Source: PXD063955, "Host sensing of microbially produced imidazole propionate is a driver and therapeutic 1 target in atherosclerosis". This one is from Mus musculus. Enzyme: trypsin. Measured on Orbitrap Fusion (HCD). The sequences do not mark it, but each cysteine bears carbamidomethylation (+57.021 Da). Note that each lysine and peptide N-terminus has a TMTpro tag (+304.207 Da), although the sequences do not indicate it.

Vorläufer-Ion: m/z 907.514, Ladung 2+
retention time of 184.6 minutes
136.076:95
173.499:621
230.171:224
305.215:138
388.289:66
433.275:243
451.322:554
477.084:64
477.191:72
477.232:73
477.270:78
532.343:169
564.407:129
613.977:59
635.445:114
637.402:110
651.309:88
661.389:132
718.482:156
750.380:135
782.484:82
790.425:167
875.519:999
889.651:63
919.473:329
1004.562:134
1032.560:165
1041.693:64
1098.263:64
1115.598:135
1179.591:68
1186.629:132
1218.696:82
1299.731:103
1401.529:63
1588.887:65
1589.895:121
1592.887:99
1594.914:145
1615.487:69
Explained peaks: 451.322 y1 | 564.407 y2 | 635.445 y3 | 782.484 y4 | 433.275 b1 | 532.343 b2 | 661.389 b3 | 790.425 b4 | 919.473 b5 | 1032.560 b6 | 1179.591 b7 | 718.482 y4-CH4SO | 1218.696 y8-CH4SO | 1115.598 b7-CH4SO | 1186.629 b8-CH4SO | 1004.562 a6 | 875.519 prec-CH4SO 2+ | 305.215 intact tag
Candidate: QVEEEIM[+15.9949]ALK (prob. 0.99)
Elemental formula: C67[13C]14H138N14[15N]4O25S; Explained intensity: 61%; Cleavages seen: 9 of 9; Protein's organism: Mus musculus; Order not shown by the fragments: none